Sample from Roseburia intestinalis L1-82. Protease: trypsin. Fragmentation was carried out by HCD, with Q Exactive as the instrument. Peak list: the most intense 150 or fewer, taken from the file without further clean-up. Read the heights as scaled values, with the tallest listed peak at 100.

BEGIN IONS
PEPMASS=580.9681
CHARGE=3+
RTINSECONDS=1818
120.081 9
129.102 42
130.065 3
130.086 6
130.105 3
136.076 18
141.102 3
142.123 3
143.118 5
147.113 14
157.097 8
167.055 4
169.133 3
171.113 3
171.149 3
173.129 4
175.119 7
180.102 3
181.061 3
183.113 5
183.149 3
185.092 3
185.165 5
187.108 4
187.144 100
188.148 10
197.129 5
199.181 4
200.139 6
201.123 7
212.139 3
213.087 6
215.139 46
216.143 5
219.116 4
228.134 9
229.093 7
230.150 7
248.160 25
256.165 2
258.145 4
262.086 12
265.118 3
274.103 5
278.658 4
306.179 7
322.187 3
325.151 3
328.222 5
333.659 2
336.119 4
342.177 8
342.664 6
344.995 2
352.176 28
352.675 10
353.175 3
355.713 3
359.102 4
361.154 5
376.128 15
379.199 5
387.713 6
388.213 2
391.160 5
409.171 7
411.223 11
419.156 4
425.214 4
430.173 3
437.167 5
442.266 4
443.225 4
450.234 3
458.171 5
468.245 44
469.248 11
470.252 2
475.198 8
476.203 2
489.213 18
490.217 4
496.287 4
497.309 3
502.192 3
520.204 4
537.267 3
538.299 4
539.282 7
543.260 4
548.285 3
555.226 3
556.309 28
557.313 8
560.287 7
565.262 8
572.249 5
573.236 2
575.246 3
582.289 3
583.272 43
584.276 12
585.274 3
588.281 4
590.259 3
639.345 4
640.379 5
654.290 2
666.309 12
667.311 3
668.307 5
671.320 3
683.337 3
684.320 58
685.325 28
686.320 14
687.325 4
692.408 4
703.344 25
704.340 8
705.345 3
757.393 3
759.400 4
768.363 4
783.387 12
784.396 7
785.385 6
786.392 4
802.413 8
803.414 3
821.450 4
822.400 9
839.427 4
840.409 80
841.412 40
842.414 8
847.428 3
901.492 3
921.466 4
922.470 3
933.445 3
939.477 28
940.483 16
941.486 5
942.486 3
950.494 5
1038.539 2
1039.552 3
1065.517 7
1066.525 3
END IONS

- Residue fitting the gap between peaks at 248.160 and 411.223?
  The spacing comes out at 163.063. That corresponds to tyrosine (Y), residue mass 163.063.

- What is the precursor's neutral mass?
  The calculation (m/z − 1.00728) × 3 returns 1739.882 Da.

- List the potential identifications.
  * TLINNM[+15.9949]VVGVTN[+0.9840]GYTK: high, 99%

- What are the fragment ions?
  187.14 a2, 840.41 y8, 684.32 y6, 215.14 b2, 468.25 y4, 583.27 y5, 129.10 y1-H2O, 841.41 y8 M+1, 685.33 y6 M+1, 556.31 b5, 939.48 y9, 248.16 y2, 703.34 b6, 136.08 imm(Y), 489.21 internal-INNM[+15.9949], 940.48 y9 M+1, 376.13 internal-NNM[+15.9949], 147.11 y1, 686.32 b6-NH3, 783.39 y7, 584.28 y5 M+1, 666.31 y6-H2O, 262.09 internal-NM[+15.9949], 411.22 y3, 469.25 y4 M+1, 188.15 a2 M+1, 228.13 internal-IN, 822.40 y8-H2O, 565.26 y5-H2O, 342.18 internal-INN, 802.41 b7, 157.10 internal-VG, 842.41 y8 M+2, 557.31 b5 M+1, 475.20 internal-NNM[+15.9949]V, 539.28 b5-NH3, 229.09 internal-NN, 784.40 y7 M+1, 230.15 y2-H2O, 201.12 internal-VT, 130.09 y1-NH3, 785.39 b7-NH3, 342.66 y6 2+, 200.14 internal-IN-CO, 216.14 b2 M+1, 941.49 y9 M+2, 437.17 internal-TN[+0.9840]GY, 197.13 b2-H2O, 274.10 internal-TN[+0.9840]G, 328.22 b3, 183.11 internal-VT-H2O, 361.15 internal-NM[+15.9949]V, 538.30 b5-H2O, 442.27 b4, 336.12 internal-N[+0.9840]GY, 490.22 internal-INNM[+15.9949] M+1, 258.15 internal-GVT, 639.35 b6-CH4SO, 173.13 internal-VT-CO, 786.39 b7-NH3 M+1, 921.47 y9-H2O, 687.33 b6-NH3 M+1, 585.27 y5 M+2, 922.47 y9-H2O M+1, 942.49 y9 M+3, 803.41 b7 M+1, 667.31 y6-H2O M+1, 130.11 y1-H2O M+1, 450.23 y4-H2O, 1039.55 b10-H2O, 265.12 internal-YT, 1038.54 y10, 476.20 internal-NNM[+15.9949]V M+1, 256.17 internal-VVG, 333.66 y6-H2O 2+, 470.25 y4 M+2

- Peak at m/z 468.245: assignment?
  Identity of m/z 468.245: y4 - the last 4 residues (GYTK), charge 1+.